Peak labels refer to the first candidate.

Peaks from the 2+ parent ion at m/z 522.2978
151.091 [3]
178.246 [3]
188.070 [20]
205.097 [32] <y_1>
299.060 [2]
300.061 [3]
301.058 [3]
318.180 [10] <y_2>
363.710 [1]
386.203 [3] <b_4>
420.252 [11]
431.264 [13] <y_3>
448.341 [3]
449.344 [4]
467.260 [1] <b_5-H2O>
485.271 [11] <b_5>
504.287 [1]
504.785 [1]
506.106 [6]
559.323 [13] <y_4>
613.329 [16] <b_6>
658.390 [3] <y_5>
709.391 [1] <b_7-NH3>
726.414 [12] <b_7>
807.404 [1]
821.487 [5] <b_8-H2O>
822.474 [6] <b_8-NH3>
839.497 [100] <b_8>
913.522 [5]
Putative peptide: QSGIVQLLW, 0.99
Calculated mass: 1042.5811 Da; Error: -0.1 ppm; Intensity explained: 77%; Backbone bonds with an ion: 5 of 8; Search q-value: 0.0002; Source protein: Angio-associated migratory cell protein (AAMP, Q13685); Location: 358-366; Protein's organism: Homo sapiens; Order not shown by the fragments: Q1-I4

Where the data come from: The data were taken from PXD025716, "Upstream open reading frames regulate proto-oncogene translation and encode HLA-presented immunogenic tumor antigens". The sample is from Homo sapiens. The sample: material: CD34-enriched hematopoietic progenitor cells from mobilized blood; clinical group: benign (no hematological malignancy); extract: HLA class I peptides (W6/32 immunoaffinity); method: nano-LC-MS/MS, Orbitrap Fusion Lumos, CID, positive. Peptides analyzed as is, no protease digest. Fragmentation method: CID.